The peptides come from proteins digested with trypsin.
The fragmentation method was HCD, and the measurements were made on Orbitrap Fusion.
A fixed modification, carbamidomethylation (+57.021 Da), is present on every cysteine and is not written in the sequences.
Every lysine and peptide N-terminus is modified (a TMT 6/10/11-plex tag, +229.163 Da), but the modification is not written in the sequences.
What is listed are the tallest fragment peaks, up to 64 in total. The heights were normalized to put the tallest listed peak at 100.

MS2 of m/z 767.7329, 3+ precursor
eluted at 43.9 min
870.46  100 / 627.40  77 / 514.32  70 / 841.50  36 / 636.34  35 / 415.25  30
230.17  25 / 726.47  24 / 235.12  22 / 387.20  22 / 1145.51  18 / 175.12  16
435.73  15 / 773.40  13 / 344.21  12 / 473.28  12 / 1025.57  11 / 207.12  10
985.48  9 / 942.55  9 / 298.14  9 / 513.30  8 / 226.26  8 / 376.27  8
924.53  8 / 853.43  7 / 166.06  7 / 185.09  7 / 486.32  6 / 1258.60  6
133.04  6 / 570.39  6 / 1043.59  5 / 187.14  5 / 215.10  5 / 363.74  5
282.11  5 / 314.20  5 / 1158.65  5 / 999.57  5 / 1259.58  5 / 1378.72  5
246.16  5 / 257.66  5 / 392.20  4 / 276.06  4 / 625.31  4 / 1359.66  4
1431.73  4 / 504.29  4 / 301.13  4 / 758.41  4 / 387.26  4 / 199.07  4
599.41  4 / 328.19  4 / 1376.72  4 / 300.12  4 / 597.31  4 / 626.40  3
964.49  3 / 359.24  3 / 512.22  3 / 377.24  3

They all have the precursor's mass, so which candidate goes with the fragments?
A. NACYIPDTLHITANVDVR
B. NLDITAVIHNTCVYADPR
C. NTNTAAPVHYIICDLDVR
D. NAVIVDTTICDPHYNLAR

Candidate D, NAVIVDTTICDPHYNLAR. Counting the matched b and y ions gives 3 for A, 3 for B, 2 for C and 20 for D.

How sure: 99%
Peaks accounted for: 175.12 is y1 +R, 246.16 is y2 +A, 359.24 is y3 +L, 473.28 is y4 +N, 636.34 is y5 +Y, 773.40 is y6 +H, 387.20 is y6²⁺, 870.46 is y7 +P, 435.73 is y7²⁺, 985.48 is y8 +D, 1145.51 is y9 +C, 1258.60 is y10 +I, 344.21 is b1 +N, 415.25 is b2 +A, 514.32 is b3 +V, 627.40 is b4 +I, 726.47 is b5 +V, 841.50 is b6 +D, 1043.59 is b8 +TT, 1431.73 is b11 +ICD, 853.43 is y7-NH3, 924.53 is b7-H2O, 1025.57 is b8-H2O, 387.26 is a2, 486.32 is a3, 599.41 is a4, 207.12 is int PH-CO, 215.10 is int VD, 235.12 is int PH, 276.06 is int CD, 301.13 is int HY, 328.19 is int IVD, 512.22 is int PHYN, 625.31 is int PHYNL, 133.04 is immonium C(cam), 230.17 is intact tag